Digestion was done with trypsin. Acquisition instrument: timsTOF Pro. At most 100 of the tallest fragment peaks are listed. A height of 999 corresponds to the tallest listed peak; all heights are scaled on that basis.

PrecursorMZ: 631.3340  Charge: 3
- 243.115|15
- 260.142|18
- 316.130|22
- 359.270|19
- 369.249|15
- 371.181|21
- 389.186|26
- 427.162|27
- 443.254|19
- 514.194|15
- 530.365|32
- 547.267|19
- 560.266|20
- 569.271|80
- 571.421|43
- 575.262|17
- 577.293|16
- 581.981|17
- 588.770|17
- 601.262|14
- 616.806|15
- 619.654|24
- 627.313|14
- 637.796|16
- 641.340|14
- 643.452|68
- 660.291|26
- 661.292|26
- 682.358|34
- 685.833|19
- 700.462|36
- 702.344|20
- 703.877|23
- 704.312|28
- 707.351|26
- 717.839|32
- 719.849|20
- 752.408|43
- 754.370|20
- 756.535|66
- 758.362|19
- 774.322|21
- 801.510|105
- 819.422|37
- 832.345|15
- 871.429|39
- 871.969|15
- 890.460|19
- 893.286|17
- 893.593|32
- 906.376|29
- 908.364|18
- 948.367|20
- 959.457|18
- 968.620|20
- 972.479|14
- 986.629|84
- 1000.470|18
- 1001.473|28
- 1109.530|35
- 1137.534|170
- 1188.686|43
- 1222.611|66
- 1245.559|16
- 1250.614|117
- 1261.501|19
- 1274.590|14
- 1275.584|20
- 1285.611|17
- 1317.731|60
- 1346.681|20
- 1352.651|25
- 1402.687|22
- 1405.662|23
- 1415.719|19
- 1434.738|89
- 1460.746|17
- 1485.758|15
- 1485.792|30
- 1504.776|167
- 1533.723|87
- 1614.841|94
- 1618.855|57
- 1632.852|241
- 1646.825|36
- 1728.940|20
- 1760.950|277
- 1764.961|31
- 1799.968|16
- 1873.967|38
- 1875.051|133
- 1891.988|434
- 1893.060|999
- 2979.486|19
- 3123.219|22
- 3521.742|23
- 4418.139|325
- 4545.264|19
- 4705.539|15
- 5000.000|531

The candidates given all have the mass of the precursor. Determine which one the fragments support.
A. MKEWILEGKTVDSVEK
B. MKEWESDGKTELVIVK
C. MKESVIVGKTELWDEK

Candidate B: MKEWESDGKTELVIVK.

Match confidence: high
Annotated peaks: parent 1891.99, y15 1760.95, y14 1632.85, y7 801.51, y14-H2O 1614.84, b13 1533.72, y9 986.63, y12 1317.73, y11 1188.69, y5 571.42, y13++ 752.41, y6 700.46, b14 1646.83, b12++ 717.84, y13-H2O 1485.79, b7 906.38, b5 704.31, b11++ 661.29, b3 389.19, b3-H2O 371.18, b6-NH3 774.32, y9-H2O 968.62, y3 359.27, int TELV 443.25, a4 547.27, b13-H2O++ 758.36, b2 260.14, b4 575.26, b2-NH3 243.12, y15-H2O++ 871.97